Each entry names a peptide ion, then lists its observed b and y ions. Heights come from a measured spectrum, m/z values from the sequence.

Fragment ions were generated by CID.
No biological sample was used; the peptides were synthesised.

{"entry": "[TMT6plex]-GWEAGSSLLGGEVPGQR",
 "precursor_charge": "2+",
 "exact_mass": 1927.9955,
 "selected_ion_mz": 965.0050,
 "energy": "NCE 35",
 "ions": [[287.192,80,"b1"],[400.206,10,"y8^2+"],[457.252,440,"y4"],[473.271,310,"b2"],[556.320,639,"y5"],[556.807,260,"y11^2+"],[600.323,10,"y12^2+"],[602.314,899,"b3"],[673.351,350,"b4"],[685.363,60,"y6"],[730.372,190,"b5"],[742.384,150,"y7"],[799.406,589,"y8"],[817.404,230,"b6"],[821.913,30,"y16^2+"],[904.436,260,"b7"],[912.490,350,"y9"],[1017.520,430,"b8"],[1025.574,150,"y10"],[1112.606,300,"y11"],[1130.604,609,"b9"],[1187.626,150,"b10"],[1199.638,190,"y12"],[1244.647,150,"b11"],[1256.659,480,"y13"],[1327.696,619,"y14"],[1373.690,999,"b12"],[1456.739,200,"y15"],[1472.758,799,"b13"],[1626.833,30,"b15"],[1642.818,60,"y16"],[1754.891,100,"b16"]]}

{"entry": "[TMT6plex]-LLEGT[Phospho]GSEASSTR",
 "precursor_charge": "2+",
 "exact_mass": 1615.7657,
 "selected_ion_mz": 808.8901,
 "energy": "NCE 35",
 "ions": [[276.167,20,"y2"],[343.254,160,"b1"],[363.199,40,"y3"],[450.231,90,"y4"],[456.338,160,"b2"],[516.703,10,"y10^2+"],[521.268,270,"y5"],[585.381,340,"b3"],[637.767,20,"y12^2+"],[642.402,60,"b4"],[650.310,130,"y6"],[794.364,999,"y8"],[823.416,30,"b5"],[880.438,10,"b6"],[967.470,40,"b7"],[975.378,10,"y9"],[1032.399,110,"y10"],[1096.512,110,"b8"],[1161.442,20,"y11"],[1167.550,70,"b9"],[1254.582,20,"b10"],[1274.526,70,"y12"],[1442.661,20,"b12"]]}

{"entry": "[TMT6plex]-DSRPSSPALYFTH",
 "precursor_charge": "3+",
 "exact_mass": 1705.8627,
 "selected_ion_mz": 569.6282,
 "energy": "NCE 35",
 "ions": [[257.124,50,"y2"],[294.669,20,"b3^2+"],[345.197,160,"b1"],[386.711,10,"b5^2+"],[404.193,30,"y3"],[424.719,20,"y7^2+"],[430.227,20,"b6^2+"],[514.272,120,"b8^2+"],[560.277,40,"y10^2+"],[588.330,10,"b3"],[638.328,60,"y11^2+"],[652.346,579,"b10^2+"],[680.340,10,"y5"],[681.844,220,"y12^2+"],[685.383,10,"b4"],[725.880,659,"b11^2+"],[776.404,999,"b12^2+"],[848.430,20,"y7"]]}

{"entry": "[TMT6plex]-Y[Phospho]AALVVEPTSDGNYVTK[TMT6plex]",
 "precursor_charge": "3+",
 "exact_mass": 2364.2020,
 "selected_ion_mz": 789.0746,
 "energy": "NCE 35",
 "ions": [[376.276,395,"y1"],[427.253,13,"y5^2+"],[455.763,26,"y6^2+"],[473.200,105,"b1"],[477.323,763,"y2"],[513.277,26,"y7^2+"],[544.237,26,"b2"],[556.793,53,"y8^2+"],[576.392,539,"y3"],[607.317,39,"y9^2+"],[615.274,79,"b3"],[655.843,960,"y10^2+"],[720.364,276,"y11^2+"],[728.358,368,"b4"],[739.455,224,"y4"],[769.899,316,"y12^2+"],[819.433,105,"y13^2+"],[827.427,355,"b5"],[853.498,79,"y5"],[910.520,145,"y6"],[911.493,105,"y15^2+"],[926.495,487,"b6"],[947.012,92,"y16^2+"],[1025.547,92,"y7"],[1055.538,999,"b7"],[1112.578,39,"y8"],[1213.626,13,"y9"],[1253.638,26,"b9"],[1310.679,118,"y10"],[1439.722,26,"y11"],[1455.697,13,"b11"]]}

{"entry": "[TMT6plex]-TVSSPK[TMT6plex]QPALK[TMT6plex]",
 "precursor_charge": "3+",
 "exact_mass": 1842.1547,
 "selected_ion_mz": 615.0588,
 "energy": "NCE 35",
 "ions": [[331.218,90,"b1"],[376.276,130,"y1"],[430.286,70,"b2"],[489.360,150,"y2"],[517.318,70,"b3"],[529.834,300,"b6^2+"],[560.397,60,"y3"],[571.887,50,"y6^2+"],[593.863,999,"b7^2+"],[604.350,110,"b4"],[620.413,90,"y7^2+"],[642.390,30,"b8^2+"],[657.450,619,"y4"],[663.929,180,"y8^2+"],[677.908,180,"b9^2+"],[707.445,220,"y9^2+"],[734.450,90,"b10^2+"],[756.979,260,"y10^2+"],[785.508,70,"y5"],[1186.720,20,"b7"]]}

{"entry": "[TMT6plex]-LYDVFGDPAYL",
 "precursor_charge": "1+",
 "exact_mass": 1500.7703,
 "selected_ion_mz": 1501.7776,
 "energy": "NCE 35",
 "ions": [[506.318,10,"b2"],[621.345,180,"b3"],[720.413,80,"b4"],[867.481,80,"b5"],[924.503,40,"b6"],[1039.530,999,"b7"],[1136.583,10,"b8"],[1207.620,80,"b9"],[1370.683,150,"b10"]]}

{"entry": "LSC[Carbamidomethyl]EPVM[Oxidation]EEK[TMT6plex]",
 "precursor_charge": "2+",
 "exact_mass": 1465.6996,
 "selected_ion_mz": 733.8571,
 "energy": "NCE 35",
 "ions": [[361.154,60,"b3"],[376.276,160,"y1"],[489.262,360,"y6^2+"],[490.197,300,"b4"],[505.318,190,"y2"],[553.784,40,"y7^2+"],[587.249,30,"b5"],[633.799,20,"y8^2+"],[634.361,709,"y3"],[677.315,150,"y9^2+"],[686.318,120,"b6"],[781.396,220,"y4"],[833.353,70,"b7"],[880.465,40,"y5"],[962.396,60,"b8"],[977.518,999,"y6"],[1091.438,70,"b9"],[1106.560,120,"y7"],[1266.591,10,"y8"]]}

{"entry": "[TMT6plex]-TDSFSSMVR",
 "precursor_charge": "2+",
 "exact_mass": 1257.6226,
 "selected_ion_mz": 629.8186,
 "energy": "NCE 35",
 "ions": [[274.187,20,"y2"],[331.218,60,"b1"],[405.228,10,"y3"],[446.245,589,"b2"],[464.713,50,"y8^2+"],[492.260,30,"y4"],[533.277,80,"b3"],[579.292,999,"y5"],[680.345,70,"b4"],[726.360,110,"y6"],[767.377,70,"b5"],[813.392,679,"y7"],[854.409,180,"b6"],[928.419,250,"y8"],[985.450,280,"b7"],[1084.518,410,"b8"]]}

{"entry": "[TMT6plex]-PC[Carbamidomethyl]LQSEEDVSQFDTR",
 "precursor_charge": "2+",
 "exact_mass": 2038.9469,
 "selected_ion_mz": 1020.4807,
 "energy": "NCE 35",
 "ions": [[391.194,20,"y3"],[487.254,110,"b2"],[538.262,40,"y4"],[600.338,100,"b3"],[666.321,40,"y5"],[728.396,210,"b4"],[753.353,180,"y6"],[777.358,10,"y13^2+"],[815.428,90,"b5"],[852.421,799,"y7"],[857.373,20,"y14^2+"],[944.471,180,"b6"],[967.448,200,"y8"],[1073.513,180,"b7"],[1096.491,110,"y9"],[1188.540,999,"b8"],[1225.533,50,"y10"],[1287.609,240,"b9"],[1312.565,180,"y11"],[1374.641,90,"b10"],[1440.624,100,"y12"],[1502.699,100,"b11"],[1553.708,70,"y13"],[1649.768,70,"b12"],[1713.738,30,"y14"],[1764.795,979,"b13"],[1865.843,70,"b14"]]}

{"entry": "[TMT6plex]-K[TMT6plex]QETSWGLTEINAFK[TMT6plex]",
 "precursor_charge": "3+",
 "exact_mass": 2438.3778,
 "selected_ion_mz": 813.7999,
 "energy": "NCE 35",
 "ions": [[358.247,20,"b2^2+"],[376.276,250,"y1"],[422.768,130,"b3^2+"],[473.292,50,"b4^2+"],[516.808,210,"b5^2+"],[523.344,529,"y2"],[587.428,70,"b1"],[594.381,380,"y3"],[609.848,150,"b6^2+"],[638.359,509,"b7^2+"],[694.901,619,"b8^2+"],[704.395,30,"y10^2+"],[708.424,929,"y4"],[715.487,40,"b2"],[745.424,400,"b9^2+"],[747.911,10,"y11^2+"],[821.508,390,"y5"],[844.529,80,"b3"],[866.488,999,"b11^2+"],[923.509,799,"b12^2+"],[926.986,10,"y14^2+"],[945.577,90,"b4"],[950.551,340,"y6"],[959.028,789,"b13^2+"],[1032.609,280,"b5"],[1051.599,340,"y7"],[1164.683,50,"y8"],[1218.688,60,"b6"],[1221.704,140,"y9"],[1275.710,60,"b7"],[1388.794,70,"b8"],[1407.783,20,"y10"],[1489.842,10,"b9"],[1494.815,10,"y11"],[1595.863,10,"y12"],[1618.884,20,"b10"]]}

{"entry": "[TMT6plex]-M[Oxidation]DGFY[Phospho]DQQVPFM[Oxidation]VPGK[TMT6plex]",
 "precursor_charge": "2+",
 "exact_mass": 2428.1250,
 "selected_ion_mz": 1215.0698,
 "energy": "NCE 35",
 "ions": [[376.276,40,"y1"],[377.206,10,"b1"],[433.297,10,"y2"],[492.233,140,"b2"],[530.350,480,"y3"],[629.418,80,"y4"],[696.322,10,"b4"],[776.454,30,"y5"],[923.522,20,"y6"],[939.352,30,"b5"],[1020.575,999,"y7"],[1054.379,320,"b6"],[1119.643,100,"y8"],[1182.438,80,"b7"],[1247.702,60,"y9"],[1310.496,110,"b8"],[1375.760,220,"y10"],[1409.565,759,"b9"],[1490.787,20,"y11"],[1653.686,30,"b11"],[1733.817,10,"y12"],[1800.721,40,"b12"],[1899.790,200,"b13"],[1937.907,160,"y14"]]}

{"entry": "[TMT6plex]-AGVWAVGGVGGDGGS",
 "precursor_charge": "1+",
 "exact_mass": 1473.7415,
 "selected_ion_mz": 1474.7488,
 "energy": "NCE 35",
 "ions": [[457.297,90,"b3"],[643.377,300,"b4"],[662.274,20,"y9"],[714.414,529,"b5"],[761.342,20,"y10"],[813.482,539,"b6"],[832.380,10,"y11"],[870.503,170,"b7"],[927.525,310,"b8"],[1018.459,40,"y12"],[1026.593,380,"b9"],[1083.615,120,"b10"],[1140.636,80,"b11"],[1174.549,10,"y14"],[1255.663,999,"b12"],[1312.685,70,"b13"],[1369.706,130,"b14"]]}

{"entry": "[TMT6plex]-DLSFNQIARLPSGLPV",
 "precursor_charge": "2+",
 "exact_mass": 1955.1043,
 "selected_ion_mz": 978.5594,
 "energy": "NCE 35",
 "ions": [[345.197,70,"b1"],[458.281,40,"b2"],[545.313,50,"b3"],[569.329,20,"y6"],[637.856,70,"b9^2+"],[682.413,20,"y7"],[692.382,30,"b4"],[694.398,60,"b10^2+"],[742.925,30,"b11^2+"],[786.441,60,"b12^2+"],[806.425,100,"b5"],[814.952,260,"b13^2+"],[838.515,70,"y8"],[871.494,999,"b14^2+"],[909.552,90,"y9"],[920.020,60,"b15^2+"],[934.483,90,"b6"],[1022.636,60,"y10"],[1047.567,60,"b7"],[1118.604,50,"b8"],[1150.694,40,"y11"],[1264.737,50,"y12"],[1274.705,50,"b9"],[1387.790,90,"b10"],[1411.806,40,"y13"],[1498.838,70,"y14"],[1611.922,60,"y15"],[1628.896,10,"b13"],[1741.980,70,"b14"]]}

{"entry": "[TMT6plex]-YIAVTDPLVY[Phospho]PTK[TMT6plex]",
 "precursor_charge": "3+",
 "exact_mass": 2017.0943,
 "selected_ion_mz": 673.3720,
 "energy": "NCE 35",
 "ions": [[239.165,999,"y2^2+"],[287.692,110,"y3^2+"],[376.276,290,"y1"],[393.234,30,"b1"],[409.207,70,"y4^2+"],[458.741,529,"y5^2+"],[477.323,40,"y2"],[506.318,30,"b2"],[515.283,50,"y6^2+"],[563.809,350,"y7^2+"],[574.376,709,"y3"],[577.355,120,"b3"],[621.323,110,"y8^2+"],[676.423,30,"b4"],[756.899,10,"y11^2+"],[777.471,60,"b5"],[813.441,30,"y12^2+"],[817.406,519,"y4"],[892.498,340,"b6"],[916.474,80,"y5"],[989.551,20,"b7"],[1029.558,10,"y6"],[1102.635,400,"b8"],[1126.611,10,"y7"],[1201.703,40,"b9"],[1444.733,20,"b10"]]}